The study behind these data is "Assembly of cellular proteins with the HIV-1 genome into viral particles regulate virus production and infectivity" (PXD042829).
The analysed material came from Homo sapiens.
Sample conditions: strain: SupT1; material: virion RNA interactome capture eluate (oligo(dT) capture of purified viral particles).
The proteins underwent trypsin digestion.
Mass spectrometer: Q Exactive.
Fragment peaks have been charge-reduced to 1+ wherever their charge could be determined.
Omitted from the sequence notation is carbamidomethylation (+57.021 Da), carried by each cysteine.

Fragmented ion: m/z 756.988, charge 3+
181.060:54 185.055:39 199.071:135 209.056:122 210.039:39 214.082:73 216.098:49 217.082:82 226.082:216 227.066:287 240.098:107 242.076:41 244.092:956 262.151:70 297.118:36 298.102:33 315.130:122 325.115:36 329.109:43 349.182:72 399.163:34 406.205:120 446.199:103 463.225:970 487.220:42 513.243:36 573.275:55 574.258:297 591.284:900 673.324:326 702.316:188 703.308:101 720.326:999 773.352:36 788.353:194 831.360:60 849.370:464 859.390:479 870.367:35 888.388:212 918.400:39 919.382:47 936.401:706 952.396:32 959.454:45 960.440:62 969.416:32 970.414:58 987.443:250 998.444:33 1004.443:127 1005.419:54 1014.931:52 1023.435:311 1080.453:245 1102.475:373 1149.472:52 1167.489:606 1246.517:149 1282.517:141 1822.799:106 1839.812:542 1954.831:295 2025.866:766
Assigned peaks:
  720.326 y_7
  463.225 y_5
  244.092 b_2
  591.284 y_6
  2025.866 y_21
  936.401 y_9
  1167.489 y_12
  1839.812 y_19
  849.370 y_8
  1102.475 b_11
  1023.435 y_10
  574.258 y_6-NH3
  1954.831 y_20
  227.066 b_2-NH3
  987.443 b_10
  1080.453 y_11
  226.082 b_2-H2O
  888.388 b_9
  702.316 y_7-H2O
  1246.517 b_13
  1282.517 y_13
  199.071 int SE-H2O
  1004.443 y_21-H2O^2
  315.130 b_3
  406.205 y_4
  446.199 y_5-NH3
  703.308 y_7-NH3
  217.082 int SE
  349.182 y_3
  262.151 y_2
  831.360 y_8-H2O
  970.414 b_10-NH3
  573.275 y_6-H2O
  1005.419 y_10-H2O
  1149.472 y_12-H2O
  216.098 a_2
  919.382 y_9-NH3
  959.454 a_10
  918.400 y_9-H2O
  297.118 b_3-H2O
  870.367 b_9-H2O
  298.102 b_3-NH3
  969.416 y_20-NH3^2
Proposed sequence: DQADGSRASVDSGSSEEQGGSSR, 99%
Modifications: none | Formula: C84H137N31O43 | Calculated monoisotopic mass: 2267.9487 Da | Bonds covered: 16 of 22 | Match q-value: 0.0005 | Precursor neutral mass: 2267.942 Da | Residues whose order the peaks leave open: D1-Q2, G5-S9, S22-R23